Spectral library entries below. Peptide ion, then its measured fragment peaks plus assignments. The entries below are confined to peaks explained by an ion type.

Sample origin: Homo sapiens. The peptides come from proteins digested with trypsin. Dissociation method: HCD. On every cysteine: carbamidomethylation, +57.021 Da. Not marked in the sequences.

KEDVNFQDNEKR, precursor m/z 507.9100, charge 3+
```text
120.0811,0.564 (imm F)
175.1189,0.325 (y1+)
240.1342,0.114 (b2-H2O+)
258.1443,0.088 (b2+)
303.2136,0.292 (y2+)
373.1746,0.093 (b3+)
432.2516,0.052 (y3+)
455.2140,0.041 (b4-NH3+)
472.2431,0.090 (b4+)
546.3052,0.199 (y4+)
569.2563,0.311 (b5-NH3+)
586.2842,0.214 (b5+)
643.3173,1.000 (y5-H2O+)
644.3093,0.222 (y5-NH3+)
661.3289,0.533 (y5+)
697.3236,0.043 (y11++)
716.3314,0.101 (b6-NH3+)
733.3481,0.097 (b6+)
772.3620,0.135 (y6-NH3+)
789.3839,0.203 (y6+)
936.4505,0.119 (y7+)
```
Estimated confidence: 0.90